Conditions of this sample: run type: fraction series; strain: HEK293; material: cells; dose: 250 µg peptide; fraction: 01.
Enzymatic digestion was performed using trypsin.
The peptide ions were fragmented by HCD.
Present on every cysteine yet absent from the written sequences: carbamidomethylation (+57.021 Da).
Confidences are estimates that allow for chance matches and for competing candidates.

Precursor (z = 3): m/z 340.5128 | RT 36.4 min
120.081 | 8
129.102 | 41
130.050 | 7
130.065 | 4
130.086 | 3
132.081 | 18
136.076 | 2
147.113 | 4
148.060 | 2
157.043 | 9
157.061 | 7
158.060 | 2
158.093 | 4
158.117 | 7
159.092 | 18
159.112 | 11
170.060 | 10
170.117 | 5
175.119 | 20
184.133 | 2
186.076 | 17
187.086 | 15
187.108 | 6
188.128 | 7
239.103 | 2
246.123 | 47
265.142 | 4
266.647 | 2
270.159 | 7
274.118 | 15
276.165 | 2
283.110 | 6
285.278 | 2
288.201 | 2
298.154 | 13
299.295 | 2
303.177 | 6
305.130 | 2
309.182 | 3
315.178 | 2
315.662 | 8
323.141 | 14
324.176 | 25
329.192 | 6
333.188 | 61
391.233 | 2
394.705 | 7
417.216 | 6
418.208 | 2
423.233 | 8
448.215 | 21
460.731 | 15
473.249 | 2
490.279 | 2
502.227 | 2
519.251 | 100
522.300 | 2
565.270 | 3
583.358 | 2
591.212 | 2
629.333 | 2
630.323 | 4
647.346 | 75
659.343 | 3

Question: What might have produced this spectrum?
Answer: VSWKADGTR
Certainty: 99%

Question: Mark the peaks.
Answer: 158.093 (y1-NH3); 159.092 (immonium W); 159.112 (a2); 175.119 (y1); 187.108 (b2); 246.123 (SW-CO internal); 274.118 (SW internal); 276.165 (y2); 315.178 (y3-H2O); 315.662 (y6-NH3++); 324.176 (y6++); 333.188 (y3); 417.216 (y7++); 448.215 (y4); 460.731 (y8++); 473.249 (SWKA internal); 502.227 (y5-NH3); 519.251 (y5); 629.333 (y6-H2O); 630.323 (y6-NH3); 647.346 (y6)

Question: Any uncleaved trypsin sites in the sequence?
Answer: 1, located after K4.